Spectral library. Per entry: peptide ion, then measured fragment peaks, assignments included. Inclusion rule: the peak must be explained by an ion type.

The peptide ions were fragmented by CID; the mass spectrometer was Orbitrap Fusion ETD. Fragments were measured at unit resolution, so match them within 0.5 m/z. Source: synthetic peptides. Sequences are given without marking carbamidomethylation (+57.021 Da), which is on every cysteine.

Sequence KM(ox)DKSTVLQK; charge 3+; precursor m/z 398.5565
147.08	27	y1
329.36	93	y6-H2O^2
388.28	103	y3
391.14	36	b3
392.78	999	precursor-H2O^3
487.40	86	y4
488.36	31	y4 M+1
502.25	41	b4-NH3
519.24	90	b4
520.18	29	b4 M+1
533.47	181	y9^2
588.40	41	y5
589.41	16	y5 M+1
675.38	20	y6
Posterior probability: 99%

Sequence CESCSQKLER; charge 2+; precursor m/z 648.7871
262.17	45	a2
290.15	100	b2
304.21	71	y2
359.20	31	b3-H2O
377.18	78	b3
417.24	158	y3
504.30	521	y8^2
519.17	57	b4-H2O
545.37	153	y4
546.35	35	y4 M+1
639.61	999	precursor-H2O^2
673.50	73	y5
742.41	27	y6-H2O
760.46	203	y6
761.35	39	y6 M+1
920.55	168	y7
921.52	67	y7 M+1
975.42	30	b8-H2O
993.48	73	b8
994.45	32	b8 M+1
1007.51	437	y8
1008.47	113	y8 M+1
1122.45	119	b9
1123.55	44	b9 M+1
Posterior probability: 99%

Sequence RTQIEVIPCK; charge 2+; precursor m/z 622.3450
230.21	31	a2
258.07	109	b2
307.25	46	y2
404.23	586	y3
405.20	68	y3 M+1
517.29	57	y4
600.49	27	a5
613.12	113	precursor-H2O^2
616.32	23	y5
628.42	40	b5
629.34	14	b5 M+1
727.43	95	b6
812.50	101	a7
840.55	999	b7
841.54	306	b7 M+1
1097.62	48	b9
1098.61	17	b9 M+1
Posterior probability: 99%